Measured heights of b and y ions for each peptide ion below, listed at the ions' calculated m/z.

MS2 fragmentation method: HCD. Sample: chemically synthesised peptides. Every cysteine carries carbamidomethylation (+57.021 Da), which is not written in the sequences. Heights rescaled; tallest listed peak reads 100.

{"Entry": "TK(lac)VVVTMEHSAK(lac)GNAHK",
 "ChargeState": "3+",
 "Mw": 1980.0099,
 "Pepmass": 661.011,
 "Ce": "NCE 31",
 "ions": [
  {"mass": 302.171, "relInt": 100, "ion": "b2"},
  {"mass": 401.239, "relInt": 58, "ion": "b3"},
  {"mass": 840.430, "relInt": 50, "ion": "y15(2+)"},
  {"mass": 201.123, "relInt": 38, "ion": "b3(2+)"},
  {"mass": 741.362, "relInt": 34, "ion": "y13(2+)"},
  {"mass": 147.113, "relInt": 30, "ion": "y1"},
  {"mass": 691.828, "relInt": 27, "ion": "y12(2+)"},
  {"mass": 790.896, "relInt": 23, "ion": "y14(2+)"},
  {"mass": 728.379, "relInt": 23, "ion": "b12(2+)"},
  {"mass": 511.262, "relInt": 22, "ion": "y9(2+)"},
  {"mass": 284.172, "relInt": 21, "ion": "y2"},
  {"mass": 500.308, "relInt": 20, "ion": "b4"},
  {"mass": 526.273, "relInt": 19, "ion": "y5"},
  {"mass": 884.458, "relInt": 16, "ion": "y8"},
  {"mass": 300.192, "relInt": 15, "ion": "b5(2+)"},
  {"mass": 628.321, "relInt": 14, "ion": "b11(2+)"},
  {"mass": 641.304, "relInt": 12, "ion": "y11(2+)"},
  {"mass": 469.252, "relInt": 10, "ion": "y4"},
  {"mass": 1021.517, "relInt": 10, "ion": "y9"},
  {"mass": 797.426, "relInt": 9, "ion": "y7"},
  {"mass": 575.784, "relInt": 8, "ion": "y10(2+)"},
  {"mass": 1150.560, "relInt": 6, "ion": "y10"},
  {"mass": 1281.600, "relInt": 6, "ion": "y11"},
  {"mass": 726.389, "relInt": 5, "ion": "y6"},
  {"mass": 940.488, "relInt": 5, "ion": "y16(2+)"},
  {"mass": 1382.648, "relInt": 2, "ion": "y12"},
  {"mass": 549.287, "relInt": 2, "ion": "b9(2+)"},
  {"mass": 1481.717, "relInt": 1, "ion": "y13"},
  {"mass": 1679.853, "relInt": 1, "ion": "y15"},
  {"mass": 960.507, "relInt": 1, "ion": "b8"}
]}

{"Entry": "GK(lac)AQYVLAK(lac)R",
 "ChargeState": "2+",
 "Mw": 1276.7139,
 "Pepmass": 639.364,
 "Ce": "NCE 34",
 "ions": [
  {"mass": 1020.584, "relInt": 100, "ion": "y8"},
  {"mass": 821.488, "relInt": 67, "ion": "y6"},
  {"mass": 258.145, "relInt": 62, "ion": "b2"},
  {"mass": 949.547, "relInt": 49, "ion": "y7"},
  {"mass": 658.425, "relInt": 47, "ion": "y5"},
  {"mass": 559.356, "relInt": 42, "ion": "y4"},
  {"mass": 329.182, "relInt": 31, "ion": "b3"},
  {"mass": 175.119, "relInt": 29, "ion": "y1"},
  {"mass": 446.272, "relInt": 23, "ion": "y3"},
  {"mass": 375.235, "relInt": 10, "ion": "y2"},
  {"mass": 620.304, "relInt": 4, "ion": "b5"},
  {"mass": 457.241, "relInt": 3, "ion": "b4"}
]}

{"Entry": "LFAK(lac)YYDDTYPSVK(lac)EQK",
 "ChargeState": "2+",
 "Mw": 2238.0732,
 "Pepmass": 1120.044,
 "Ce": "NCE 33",
 "ions": [
  {"mass": 887.483, "relInt": 100, "ion": "y7"},
  {"mass": 604.330, "relInt": 44, "ion": "y4"},
  {"mass": 261.160, "relInt": 26, "ion": "b2"},
  {"mass": 1544.712, "relInt": 19, "ion": "y12"},
  {"mass": 1050.547, "relInt": 16, "ion": "y8"},
  {"mass": 1151.594, "relInt": 15, "ion": "y9"},
  {"mass": 1381.648, "relInt": 12, "ion": "y11"},
  {"mass": 532.313, "relInt": 11, "ion": "b4"},
  {"mass": 1707.775, "relInt": 10, "ion": "y13"},
  {"mass": 1266.621, "relInt": 9, "ion": "y10"},
  {"mass": 703.398, "relInt": 8, "ion": "y5"},
  {"mass": 404.214, "relInt": 6, "ion": "y3"},
  {"mass": 332.197, "relInt": 6, "ion": "b3"},
  {"mass": 147.113, "relInt": 6, "ion": "y1"},
  {"mass": 275.171, "relInt": 6, "ion": "y2"}
]}

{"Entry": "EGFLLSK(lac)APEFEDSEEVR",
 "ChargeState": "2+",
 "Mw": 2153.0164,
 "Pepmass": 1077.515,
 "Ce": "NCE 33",
 "ions": [
  {"mass": 1236.538, "relInt": 100, "ion": "y10"},
  {"mass": 1307.575, "relInt": 69, "ion": "y11"},
  {"mass": 1594.723, "relInt": 50, "ion": "y13"},
  {"mass": 334.140, "relInt": 36, "ion": "b3"},
  {"mass": 175.119, "relInt": 29, "ion": "y1"},
  {"mass": 619.305, "relInt": 20, "ion": "y5"},
  {"mass": 1707.807, "relInt": 15, "ion": "y14"},
  {"mass": 274.187, "relInt": 11, "ion": "y2"},
  {"mass": 1507.691, "relInt": 10, "ion": "y12"},
  {"mass": 1010.443, "relInt": 10, "ion": "y8"},
  {"mass": 447.224, "relInt": 7, "ion": "b4"}
]}

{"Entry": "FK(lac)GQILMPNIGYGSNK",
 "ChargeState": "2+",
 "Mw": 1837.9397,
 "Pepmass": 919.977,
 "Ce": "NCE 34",
 "ions": [
  {"mass": 949.474, "relInt": 100, "ion": "y9"},
  {"mass": 348.188, "relInt": 47, "ion": "y3"},
  {"mass": 348.192, "relInt": 47, "ion": "b2"},
  {"mass": 625.294, "relInt": 41, "ion": "y6"},
  {"mass": 405.209, "relInt": 37, "ion": "y4"},
  {"mass": 405.213, "relInt": 37, "ion": "b3"},
  {"mass": 1080.514, "relInt": 31, "ion": "y10"},
  {"mass": 1193.598, "relInt": 23, "ion": "y11"},
  {"mass": 533.272, "relInt": 18, "ion": "b4"},
  {"mass": 738.378, "relInt": 16, "ion": "y7"},
  {"mass": 147.113, "relInt": 15, "ion": "y1"},
  {"mass": 568.273, "relInt": 11, "ion": "y5"},
  {"mass": 1306.682, "relInt": 10, "ion": "y12"},
  {"mass": 1491.762, "relInt": 9, "ion": "y14"},
  {"mass": 1491.766, "relInt": 9, "ion": "b13"},
  {"mass": 852.421, "relInt": 8, "ion": "y8"},
  {"mass": 646.356, "relInt": 8, "ion": "b5"},
  {"mass": 261.156, "relInt": 5, "ion": "y2"},
  {"mass": 759.440, "relInt": 3, "ion": "b6"},
  {"mass": 475.241, "relInt": 1, "ion": "y9(2+)"}
]}

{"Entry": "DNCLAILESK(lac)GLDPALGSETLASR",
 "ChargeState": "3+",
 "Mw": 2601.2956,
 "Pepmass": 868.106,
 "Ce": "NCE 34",
 "ions": [
  {"mass": 1101.590, "relInt": 100, "ion": "y11"},
  {"mass": 820.416, "relInt": 88, "ion": "y8"},
  {"mass": 933.500, "relInt": 34, "ion": "y9"},
  {"mass": 175.119, "relInt": 32, "ion": "y1"},
  {"mass": 333.188, "relInt": 26, "ion": "y3"},
  {"mass": 1216.617, "relInt": 20, "ion": "y12"},
  {"mass": 551.299, "relInt": 15, "ion": "y11(2+)"},
  {"mass": 1386.722, "relInt": 15, "ion": "y14"},
  {"mass": 1004.537, "relInt": 15, "ion": "y10"},
  {"mass": 230.077, "relInt": 12, "ion": "b2"},
  {"mass": 547.320, "relInt": 12, "ion": "y5"},
  {"mass": 676.362, "relInt": 10, "ion": "y6"},
  {"mass": 262.151, "relInt": 9, "ion": "y2"}
]}